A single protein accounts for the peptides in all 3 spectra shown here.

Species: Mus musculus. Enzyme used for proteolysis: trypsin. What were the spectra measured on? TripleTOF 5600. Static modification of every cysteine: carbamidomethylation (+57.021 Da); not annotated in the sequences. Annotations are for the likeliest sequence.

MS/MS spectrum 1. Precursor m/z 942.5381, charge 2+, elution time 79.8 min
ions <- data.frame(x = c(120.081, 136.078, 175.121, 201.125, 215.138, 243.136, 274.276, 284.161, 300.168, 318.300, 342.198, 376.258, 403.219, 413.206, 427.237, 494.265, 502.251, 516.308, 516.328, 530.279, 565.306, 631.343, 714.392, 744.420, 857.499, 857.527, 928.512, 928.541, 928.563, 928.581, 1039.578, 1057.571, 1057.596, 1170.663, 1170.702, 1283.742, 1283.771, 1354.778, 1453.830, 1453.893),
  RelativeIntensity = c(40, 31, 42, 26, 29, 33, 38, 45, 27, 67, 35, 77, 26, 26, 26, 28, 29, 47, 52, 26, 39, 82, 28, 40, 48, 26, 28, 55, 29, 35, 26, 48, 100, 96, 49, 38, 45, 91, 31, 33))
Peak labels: 175.121 (y1), 215.138 (int. TL), 284.161 (b3-18), 342.198 (int. LEV), 413.206 (b4-18), 516.308 (y4), 530.279 (b5), 631.343 (y5), 714.392 (b7), 744.420 (y6), 857.499 (y7), 928.541 (y8), 1039.578 (y9-18), 1057.596 (y9), 1170.663 (y10), 1283.771 (y11), 1354.778 (y12), 1453.830 (y13)
Assignment: STLEVALLEALLDLIDR
Probability: 99%
Not ruled out: none in contention

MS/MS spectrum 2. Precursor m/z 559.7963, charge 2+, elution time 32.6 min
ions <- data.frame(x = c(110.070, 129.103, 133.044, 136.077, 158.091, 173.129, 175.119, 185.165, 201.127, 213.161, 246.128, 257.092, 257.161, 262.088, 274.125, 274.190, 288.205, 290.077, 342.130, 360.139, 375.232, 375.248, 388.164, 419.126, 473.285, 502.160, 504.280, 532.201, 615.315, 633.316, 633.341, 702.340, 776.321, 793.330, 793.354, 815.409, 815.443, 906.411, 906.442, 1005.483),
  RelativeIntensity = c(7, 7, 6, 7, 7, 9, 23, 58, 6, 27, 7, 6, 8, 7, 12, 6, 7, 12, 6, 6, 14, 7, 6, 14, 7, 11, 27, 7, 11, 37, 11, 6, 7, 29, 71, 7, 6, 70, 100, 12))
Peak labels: 133.044 (immonium C(cam)), 158.091 (y1-17), 175.119 (y1), 185.165 (a2), 213.161 (b2), 246.128 (int. LC-28), 257.161 (y2-17), 274.125 (int. LC), 274.190 (y2), 342.130 (int. EET-18), 360.139 (int. EET), 375.232 (y3), 419.126 (int. CEE), 504.280 (y4), 615.315 (b5), 633.316 (y5), 776.321 (y6-17), 793.354 (y6), 906.442 (y7), 1005.483 (y8)
Assignment: LVLCEETVR
Probability: 99%
Not ruled out: none in contention

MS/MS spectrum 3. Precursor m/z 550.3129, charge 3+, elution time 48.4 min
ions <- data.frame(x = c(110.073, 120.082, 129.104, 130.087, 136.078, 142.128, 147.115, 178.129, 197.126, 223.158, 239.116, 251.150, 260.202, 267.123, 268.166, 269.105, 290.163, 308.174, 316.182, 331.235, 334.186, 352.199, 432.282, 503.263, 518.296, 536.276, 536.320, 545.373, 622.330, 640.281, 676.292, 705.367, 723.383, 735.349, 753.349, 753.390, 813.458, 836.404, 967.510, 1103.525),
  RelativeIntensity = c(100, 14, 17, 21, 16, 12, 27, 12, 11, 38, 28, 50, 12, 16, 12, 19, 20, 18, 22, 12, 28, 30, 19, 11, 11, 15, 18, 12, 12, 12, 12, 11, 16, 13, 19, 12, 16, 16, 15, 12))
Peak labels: 110.073 (immonium H), 129.104 (y1-18), 130.087 (y1-17), 147.115 (y1), 197.126 (b2-18), 223.158 (int. HL-28), 239.116 (int. TH), 251.150 (int. HL), 260.202 (y2), 308.174 (int. HLG), 331.235 (y3), 334.186 (b3-18), 352.199 (b3), 432.282 (y4), 545.373 (y5), 705.367 (b7-18), 723.383 (b7), 813.458 (y7), 967.510 (b9)
Assignment: ITHLGNSLMHLTALK
Probability: 99%
Not ruled out: none in contention

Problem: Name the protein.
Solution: Centrosomal protein of 72 kDa (Cep72, Q9D3R3).

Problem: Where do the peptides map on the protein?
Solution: LVLCEETVR (7-15), ITHLGNSLMHLTALK (42-56), STLEVALLEALLDLIDR (415-431).

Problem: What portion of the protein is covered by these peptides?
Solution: That is 41 of 646 residues, so 6%.